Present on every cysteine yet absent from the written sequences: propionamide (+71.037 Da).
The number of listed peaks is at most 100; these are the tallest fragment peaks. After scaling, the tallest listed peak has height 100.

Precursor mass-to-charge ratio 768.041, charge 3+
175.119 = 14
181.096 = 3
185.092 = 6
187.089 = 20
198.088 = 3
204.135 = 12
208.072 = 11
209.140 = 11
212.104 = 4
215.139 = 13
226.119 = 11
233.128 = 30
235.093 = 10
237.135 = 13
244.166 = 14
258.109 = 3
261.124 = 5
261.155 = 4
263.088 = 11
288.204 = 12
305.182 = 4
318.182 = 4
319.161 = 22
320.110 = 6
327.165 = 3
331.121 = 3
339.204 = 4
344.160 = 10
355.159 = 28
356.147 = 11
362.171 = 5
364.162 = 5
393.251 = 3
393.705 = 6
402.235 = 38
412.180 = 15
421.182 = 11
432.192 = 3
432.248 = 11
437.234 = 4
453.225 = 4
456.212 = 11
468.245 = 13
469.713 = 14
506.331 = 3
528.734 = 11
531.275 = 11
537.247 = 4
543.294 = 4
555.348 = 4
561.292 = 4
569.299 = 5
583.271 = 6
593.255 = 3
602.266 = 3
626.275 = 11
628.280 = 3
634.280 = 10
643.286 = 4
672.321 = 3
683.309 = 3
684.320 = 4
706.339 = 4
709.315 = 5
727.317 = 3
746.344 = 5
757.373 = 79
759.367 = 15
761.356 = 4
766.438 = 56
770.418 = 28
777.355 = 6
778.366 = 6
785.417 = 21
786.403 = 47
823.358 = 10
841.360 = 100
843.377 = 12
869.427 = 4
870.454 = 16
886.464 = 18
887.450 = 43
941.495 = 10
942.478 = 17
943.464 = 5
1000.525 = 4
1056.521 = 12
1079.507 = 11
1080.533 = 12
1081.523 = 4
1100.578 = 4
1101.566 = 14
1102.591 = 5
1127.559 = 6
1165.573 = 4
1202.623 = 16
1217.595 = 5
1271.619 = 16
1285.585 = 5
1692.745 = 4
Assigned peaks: 204.135 [y2 +GK]; 318.182 [y3 +N]; 785.417 [y7]; 886.464 [y8 +T]; 1100.578 [y10 +TI]; 237.135 [b2 +HV]; 626.275 [b6]; 727.317 [b7 +T]; 364.162 [b7^2+]; 841.360 [b8 +N]; 421.182 [b8^2+]; 469.713 [b9^2+ +P]; 759.367 [b14^2+]; 869.427 [y8-NH3]; 709.315 [b7-H2O]; 355.159 [b7-H2O^2+]; 823.358 [b8-H2O]; 412.180 [b8-H2O^2+]; 593.255 [b11-NH3^2+]; 1285.585 [b12-H2O]; 643.286 [b12-H2O^2+]; 209.140 [a2]; 327.165 [TPQ internal]; 344.160 [AGTN internal]; 362.171 [PYT internal]; 432.192 [VNM(+15.99)A internal]; 456.212 [TPQE internal]; 468.245 [PQEI internal]
Matches:
  HVNM(+15.99)AGTNPYTTITPQEINGK - 0.99
Molecular formula: C98H156N28O34S | Calculated monoisotopic mass: 2301.1059 Da | Bond coverage: 10 of 20 | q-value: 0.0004 | Protein match: Alpha-actinin-1 (ACTN1, P12814) | Protein positions: 583-603 | Precursor neutral mass: 2301.101 Da

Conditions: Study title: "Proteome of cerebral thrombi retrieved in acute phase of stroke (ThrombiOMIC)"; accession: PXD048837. The sample derives from Homo sapiens. Sample conditions: material: cerebral thrombus; clinical group: acute ischemic stroke with large vessel occlusion; treatment: mechanical thrombectomy; extract: gel portion 130-40 kDa, in-gel tryptic digest. Digested with trypsin. Acquisition: HCD on Q Exactive.